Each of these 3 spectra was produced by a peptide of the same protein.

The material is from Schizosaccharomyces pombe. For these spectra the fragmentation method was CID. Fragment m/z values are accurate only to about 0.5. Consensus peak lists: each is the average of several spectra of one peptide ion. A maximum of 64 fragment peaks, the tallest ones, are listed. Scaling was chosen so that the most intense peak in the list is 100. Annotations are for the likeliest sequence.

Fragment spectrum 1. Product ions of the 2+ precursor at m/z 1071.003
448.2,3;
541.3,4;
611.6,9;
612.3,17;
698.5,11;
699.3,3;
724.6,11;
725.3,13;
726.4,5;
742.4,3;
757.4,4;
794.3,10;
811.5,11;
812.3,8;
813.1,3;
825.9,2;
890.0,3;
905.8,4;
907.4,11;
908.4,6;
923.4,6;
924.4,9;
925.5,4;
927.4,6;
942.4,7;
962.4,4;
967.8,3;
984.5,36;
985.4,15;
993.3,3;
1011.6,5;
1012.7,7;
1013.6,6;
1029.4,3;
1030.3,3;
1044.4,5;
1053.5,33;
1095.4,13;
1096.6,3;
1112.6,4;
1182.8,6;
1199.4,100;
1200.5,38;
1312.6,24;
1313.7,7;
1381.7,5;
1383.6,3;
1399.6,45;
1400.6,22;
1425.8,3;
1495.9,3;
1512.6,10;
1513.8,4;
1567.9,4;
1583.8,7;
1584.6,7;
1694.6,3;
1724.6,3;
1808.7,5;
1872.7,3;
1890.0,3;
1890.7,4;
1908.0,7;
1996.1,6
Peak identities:
ion	m/z
y4	448.2
y5	611.6
y6	698.5
y8	927.4
y9	984.5
y10	1112.6
y11	1199.4
y12	1312.6
y13	1399.6
y15	1583.8
b7	742.4
b9	942.4
b10	1029.4
b17	1808.7
b18	1908.0
y10-17	1095.4
y13-18	1381.7
b5-17	541.3
b6-17	612.3
b7-18	724.6
b7-17	725.3
b8-18	811.5
b9-18	924.4
b10-18	1011.6
b14-18	1425.8
b18-18	1890.0
b18-17	1890.7
y14 or b15-18	1512.6
b7-17 13C	726.4
y9 13C	985.4
y10-17 13C	1096.6
y11 13C	1200.5
y12 13C	1313.7
y13 13C	1400.6
Candidates:
1. QATQEALSISQGNDSYDVSK - 0.99

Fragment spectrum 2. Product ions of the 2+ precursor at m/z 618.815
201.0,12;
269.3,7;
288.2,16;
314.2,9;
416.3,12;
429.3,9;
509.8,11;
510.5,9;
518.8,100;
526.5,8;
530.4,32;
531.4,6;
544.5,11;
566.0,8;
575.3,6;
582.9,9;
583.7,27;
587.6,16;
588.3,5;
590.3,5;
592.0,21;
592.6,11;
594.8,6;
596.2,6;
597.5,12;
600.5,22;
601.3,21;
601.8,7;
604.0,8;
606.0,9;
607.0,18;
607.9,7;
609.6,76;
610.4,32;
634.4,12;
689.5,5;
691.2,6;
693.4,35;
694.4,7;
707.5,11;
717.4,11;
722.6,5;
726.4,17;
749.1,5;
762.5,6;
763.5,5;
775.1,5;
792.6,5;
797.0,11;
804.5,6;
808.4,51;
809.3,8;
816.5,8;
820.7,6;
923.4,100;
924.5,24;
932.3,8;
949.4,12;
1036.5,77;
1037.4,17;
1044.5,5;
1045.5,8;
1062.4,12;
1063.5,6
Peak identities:
ion	m/z
y2	288.2
y3	416.3
y4	530.4
y5	693.4
y6	808.4
y7	923.4
y8	1036.5
y8^2	518.8
y9^2	575.3
b2	201.0
b3	314.2
b4	429.3
b8	949.4
b9	1062.4
b8-17	932.3
b9-18	1044.5
b9-17	1045.5
prec-18^2	609.6
y4 13C	531.4
y5 13C	694.4
y6 13C	809.3
y7 13C	924.5
y8 13C	1037.4
b9 13C	1063.5
Candidates:
1. SLLDDYNQLR - 0.99

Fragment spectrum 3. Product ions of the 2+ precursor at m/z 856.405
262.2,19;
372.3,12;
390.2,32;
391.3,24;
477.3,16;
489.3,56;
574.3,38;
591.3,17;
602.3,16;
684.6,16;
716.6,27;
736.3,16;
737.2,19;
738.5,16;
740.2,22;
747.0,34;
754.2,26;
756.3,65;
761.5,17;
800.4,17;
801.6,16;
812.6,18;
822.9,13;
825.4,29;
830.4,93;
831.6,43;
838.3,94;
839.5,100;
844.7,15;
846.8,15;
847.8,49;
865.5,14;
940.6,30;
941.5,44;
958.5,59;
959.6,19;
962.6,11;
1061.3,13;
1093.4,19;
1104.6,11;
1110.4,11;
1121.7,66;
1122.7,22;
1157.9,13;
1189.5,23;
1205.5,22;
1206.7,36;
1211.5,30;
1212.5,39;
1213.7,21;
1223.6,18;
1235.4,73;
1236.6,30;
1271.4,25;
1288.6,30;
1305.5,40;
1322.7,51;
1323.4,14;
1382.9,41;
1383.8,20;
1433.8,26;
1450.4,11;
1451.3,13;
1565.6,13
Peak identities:
ion	m/z
y2	262.2
y3	390.2
y4	489.3
y5	602.3
y6	716.6
y7	830.4
y8	958.5
y9	1121.7
y10	1235.4
y11	1382.9
y12^2	756.3
b4	477.3
b5	591.3
b6	754.2
b9	1110.4
b10	1223.6
b11	1322.7
b13	1565.6
y3-18	372.3
y9-17	1104.6
b5-17	574.3
b6-18	736.3
b6-17	737.2
b7-17	865.5
b9-17	1093.4
b10-18	1205.5
b12-17	1433.8
prec-18^2	847.8
y7 13C	831.6
y8 13C	959.6
y9 13C	1122.7
y10 13C	1236.6
y11 13C	1383.8
Candidates:
1. SNQFNYQNNLVQDK - 0.99

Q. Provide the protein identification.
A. Spindle pole body protein pcp1 (pcp1, Q92351).

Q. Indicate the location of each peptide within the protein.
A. QATQEALSISQGNDSYDVSK (107-126), SNQFNYQNNLVQDK (984-997), SLLDDYNQLR (1067-1076).

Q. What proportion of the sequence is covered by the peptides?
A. 44 of its 1208 residues (4%).